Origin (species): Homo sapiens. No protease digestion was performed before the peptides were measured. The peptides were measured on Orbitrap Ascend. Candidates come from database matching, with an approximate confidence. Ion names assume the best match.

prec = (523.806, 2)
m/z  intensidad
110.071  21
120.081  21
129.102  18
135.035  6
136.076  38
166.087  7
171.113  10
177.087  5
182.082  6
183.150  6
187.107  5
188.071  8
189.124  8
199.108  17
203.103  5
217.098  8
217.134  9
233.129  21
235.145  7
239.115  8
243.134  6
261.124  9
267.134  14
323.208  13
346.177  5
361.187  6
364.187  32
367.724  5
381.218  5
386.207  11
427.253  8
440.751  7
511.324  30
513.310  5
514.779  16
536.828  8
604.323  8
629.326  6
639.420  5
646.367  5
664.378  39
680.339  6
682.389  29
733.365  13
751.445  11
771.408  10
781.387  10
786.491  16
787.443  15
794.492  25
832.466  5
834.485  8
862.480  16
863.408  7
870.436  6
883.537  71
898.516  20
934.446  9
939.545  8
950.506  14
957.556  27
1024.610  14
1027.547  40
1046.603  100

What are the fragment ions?
189.124 (y2); 511.324 (y5); 639.420 (y6); 786.491 (y7); 883.537 (y8); 261.124 (b2); 957.556 (b8); 171.113 (y2-H2O); 939.545 (b8-H2O); 233.129 (a2); 1046.603 (parent); 323.208 (internal-KPP); 120.081 (immonium F); 136.076 (immonium Y)

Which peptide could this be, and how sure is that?
YPFKPPKVA (firm, 99%)

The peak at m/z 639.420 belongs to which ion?
m/z 639.420 is y6: the last 6 residues (KPPKVA), charge 1+.